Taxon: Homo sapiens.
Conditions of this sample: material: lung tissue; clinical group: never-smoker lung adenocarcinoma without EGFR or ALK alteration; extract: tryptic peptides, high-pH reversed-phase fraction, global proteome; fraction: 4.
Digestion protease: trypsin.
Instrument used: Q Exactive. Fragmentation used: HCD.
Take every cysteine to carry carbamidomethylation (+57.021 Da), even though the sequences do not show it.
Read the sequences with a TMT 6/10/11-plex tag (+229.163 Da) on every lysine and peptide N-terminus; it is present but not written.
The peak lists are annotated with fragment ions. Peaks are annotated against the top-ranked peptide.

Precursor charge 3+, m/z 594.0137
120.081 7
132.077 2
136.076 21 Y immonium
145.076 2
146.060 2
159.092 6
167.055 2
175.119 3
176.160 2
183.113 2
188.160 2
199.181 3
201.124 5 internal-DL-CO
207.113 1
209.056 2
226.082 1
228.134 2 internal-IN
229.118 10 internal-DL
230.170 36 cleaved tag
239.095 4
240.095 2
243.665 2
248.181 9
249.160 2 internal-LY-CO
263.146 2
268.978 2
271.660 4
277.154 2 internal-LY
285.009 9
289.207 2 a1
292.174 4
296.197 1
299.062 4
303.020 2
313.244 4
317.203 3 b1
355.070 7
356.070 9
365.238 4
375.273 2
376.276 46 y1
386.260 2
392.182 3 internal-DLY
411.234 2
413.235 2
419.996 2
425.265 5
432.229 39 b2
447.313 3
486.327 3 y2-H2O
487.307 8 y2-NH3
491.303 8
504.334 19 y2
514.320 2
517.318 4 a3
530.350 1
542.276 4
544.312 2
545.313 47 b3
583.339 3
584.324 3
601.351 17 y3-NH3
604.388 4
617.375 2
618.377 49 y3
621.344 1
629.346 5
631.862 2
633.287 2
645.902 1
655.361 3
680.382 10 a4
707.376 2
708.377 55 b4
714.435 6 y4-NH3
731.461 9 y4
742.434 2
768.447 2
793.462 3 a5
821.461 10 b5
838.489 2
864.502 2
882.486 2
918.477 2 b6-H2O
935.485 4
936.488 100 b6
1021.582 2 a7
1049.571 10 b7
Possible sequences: {"SDLYLDLINQK": "very high, 99%"}
Calculated monoisotopic mass: 1779.0184 Da; Precursor error: +0.5 ppm; Cleavages seen: 10 of 10; From protein: Regulator of G-protein signaling 3 (RGS3, P49796); Taxon: Homo sapiens; Neutral mass: 1779.019 Da